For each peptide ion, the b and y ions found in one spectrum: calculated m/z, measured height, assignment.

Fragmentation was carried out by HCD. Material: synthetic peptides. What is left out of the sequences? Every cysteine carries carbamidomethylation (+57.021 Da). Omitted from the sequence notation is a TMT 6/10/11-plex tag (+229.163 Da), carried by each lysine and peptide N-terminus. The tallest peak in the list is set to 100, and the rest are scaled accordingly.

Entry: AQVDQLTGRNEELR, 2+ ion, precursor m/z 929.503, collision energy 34
175.119 [43] "y1"
288.203 [76] "y2"
301.207 [15] "b1"
417.246 [19] "y3"
429.266 [18] "b2"
528.334 [10] "b3"
546.288 [4] "y4"
608.326 [79] "y10++"
643.361 [100] "b4"
660.331 [9] "y5"
715.373 [3] "y12++"
721.383 [5] "b11++"
771.420 [12] "b5"
779.403 [6] "y13++"
785.905 [10] "b12++"
842.447 [15] "b13++"
873.454 [5] "y7"
884.504 [8] "b6"
974.501 [4] "y8"
985.552 [4] "b7"
1042.573 [3] "b8"
1215.644 [24] "y10"
1441.760 [5] "b11"
1570.802 [10] "b12"
1683.886 [5] "b13"

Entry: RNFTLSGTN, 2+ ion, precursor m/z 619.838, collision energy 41
133.061 [100] "y1"
234.108 [31] "y2"
374.719 [38] "b4++"
378.162 [5] "y4"
386.271 [15] "b1"
431.261 [22] "b5++"
474.777 [31] "b6++"
500.314 [9] "b2"
503.288 [45] "b7++"
553.811 [19] "b8++"
647.383 [10] "b3"
748.430 [34] "b4"
861.514 [14] "b5"
948.546 [21] "b6"
1005.568 [24] "b7"

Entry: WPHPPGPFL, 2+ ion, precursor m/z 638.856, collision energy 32
279.170 [1] "y2"
374.211 [3] "b4++"
376.223 [7] "y3"
416.250 [31] "b1"
433.245 [3] "y4"
451.248 [14] "b6++"
513.302 [4] "b2"
530.297 [17] "y5"
573.308 [13] "b8++"
627.350 [100] "y6"
650.361 [89] "b3"
747.414 [3] "b4"
861.462 [3] "y8"
901.488 [2] "b6"

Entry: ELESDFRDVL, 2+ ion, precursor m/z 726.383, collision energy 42
132.102 [14] "y1"
231.170 [17] "y2"
359.213 [47] "b1"
472.297 [38] "b2"
502.298 [5] "y4"
553.788 [8] "b7++"
601.339 [31] "b3"
611.301 [15] "b8++"
649.367 [100] "y5"
688.371 [15] "b4"
803.398 [96] "b5"
851.426 [9] "y7"
950.467 [6] "b6"
980.468 [8] "y8"
1093.552 [10] "y9"

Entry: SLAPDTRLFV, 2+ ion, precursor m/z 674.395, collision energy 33
265.155 [4] "y2"
317.202 [8] "b1"
430.286 [10] "b2"
485.780 [11] "b7++"
501.323 [22] "b3"
542.322 [4] "b8++"
615.856 [8] "b9++"
635.388 [100] "y5"
713.403 [80] "b5"
814.451 [1] "b6"
847.467 [7] "y7"
918.504 [4] "y8"
1031.588 [3] "y9"

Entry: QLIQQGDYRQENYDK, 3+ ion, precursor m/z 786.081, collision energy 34
358.229 [21] "b1"
376.276 [30] "y1"
471.313 [18] "b2"
491.303 [6] "y2"
584.397 [15] "b3"
654.366 [6] "y3"
666.367 [3] "b9++"
672.841 [100] "y8++"
712.456 [9] "b4"
768.409 [6] "y4"
794.918 [3] "b11++"
840.514 [3] "b5"
886.924 [6] "y12++"
943.466 [6] "y13++"
990.984 [9] "b14++"
1000.008 [9] "y14++"
1012.562 [24] "b7"

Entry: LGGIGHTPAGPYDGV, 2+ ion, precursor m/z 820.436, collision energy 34
343.254 [15] "b1"
400.276 [7] "b2"
433.258 [52] "b7++"
453.198 [8] "y4"
457.297 [12] "b3"
481.785 [13] "b8++"
517.303 [26] "b9++"
545.814 [31] "b10++"
550.251 [38] "y5"
570.381 [24] "b4"
594.340 [6] "b11++"
607.272 [35] "y6"
627.403 [45] "b5"
675.872 [14] "b12++"
678.309 [6] "y7"
733.385 [43] "b13++"
761.896 [19] "b14++"
764.462 [79] "b6"
775.362 [80] "y8"
865.509 [100] "b7"
876.410 [12] "y9"
1033.599 [24] "b9"
1090.621 [23] "b10"

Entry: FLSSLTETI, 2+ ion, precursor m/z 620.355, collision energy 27
132.102 [16] "y1"
233.150 [100] "y2"
362.192 [6] "y3"
463.240 [5] "y4"
490.323 [4] "b2"
577.355 [7] "b3"
664.387 [25] "b4"
777.471 [79] "b5"
878.518 [64] "b6"
1007.561 [99] "b7"
1108.609 [12] "b8"

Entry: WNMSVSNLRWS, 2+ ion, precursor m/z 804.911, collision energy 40
292.129 [18] "y2"
416.250 [78] "b1"
448.230 [17] "y3"
530.292 [95] "b2"
561.314 [15] "y4"
659.350 [62] "b9++"
661.333 [63] "b3"
675.357 [15] "y5"
748.365 [100] "b4"
762.389 [28] "y6"
847.433 [43] "b5"
861.458 [16] "y7"
934.465 [41] "b6"
948.490 [34] "y8"
1048.508 [51] "b7"
1079.530 [16] "y9"
1161.592 [24] "b8"
1193.573 [42] "y10"

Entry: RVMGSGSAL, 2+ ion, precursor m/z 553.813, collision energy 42
132.102 [100] "y1"
203.139 [53] "y2"
380.720 [9] "b5++"
386.271 [28] "b1"
409.231 [61] "b6++"
452.747 [97] "b7++"
488.266 [32] "b8++"
616.380 [7] "b3"
673.402 [11] "b4"
760.434 [16] "b5"
817.455 [27] "b6"
904.487 [42] "b7"
975.524 [8] "b8"

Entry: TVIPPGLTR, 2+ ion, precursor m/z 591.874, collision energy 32
175.119 [24] "y1"
276.167 [3] "y2"
331.218 [23] "b1"
389.251 [1] "y3"
430.286 [46] "b2"
446.272 [1] "y4"
543.370 [100] "b3"
640.378 [83] "y6"
753.462 [30] "y7"
794.497 [20] "b6"
852.530 [36] "y8"
907.581 [14] "b7"
1008.629 [11] "b8"